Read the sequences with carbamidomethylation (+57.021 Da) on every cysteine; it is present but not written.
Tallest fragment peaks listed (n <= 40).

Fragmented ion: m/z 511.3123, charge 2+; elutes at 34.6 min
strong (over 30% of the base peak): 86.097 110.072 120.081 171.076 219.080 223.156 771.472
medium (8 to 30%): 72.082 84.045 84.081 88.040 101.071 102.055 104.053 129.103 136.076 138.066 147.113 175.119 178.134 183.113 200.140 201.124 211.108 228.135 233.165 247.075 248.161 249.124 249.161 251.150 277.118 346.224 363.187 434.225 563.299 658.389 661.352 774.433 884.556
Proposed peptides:
- HILLALGER (prob. 99%)
Monoisotopic mass: 1020.6080 Da
Mass error: +2.0 ppm
Explained intensity: 44%
Cleavages seen: 4 of 8
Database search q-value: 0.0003
Measured neutral mass: 1020.610 Da
Residues whose order the peaks leave open: L4-E8
Explained peaks: 84.05: immonium E-H2O; 86.10: immonium L/I; 102.06: immonium E; 110.07: immonium H; 175.12: y1; 223.16: a2; 251.15: b2; 346.22: b3-H2O; 658.39: y6; 771.47: y7; 884.56: y8
Probable second peptide in the scan: DMINIADTK, 2+, precursor 510.76. Ions: 147.11: y1; 247.08: b2; 248.16: y2; 363.19: y3; 434.23: y4; 661.35: y6; 774.43: y7

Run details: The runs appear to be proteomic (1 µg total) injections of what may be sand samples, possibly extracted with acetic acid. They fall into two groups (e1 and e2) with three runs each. Proteins were proteolysed with trypsin. Fragmentation = HCD.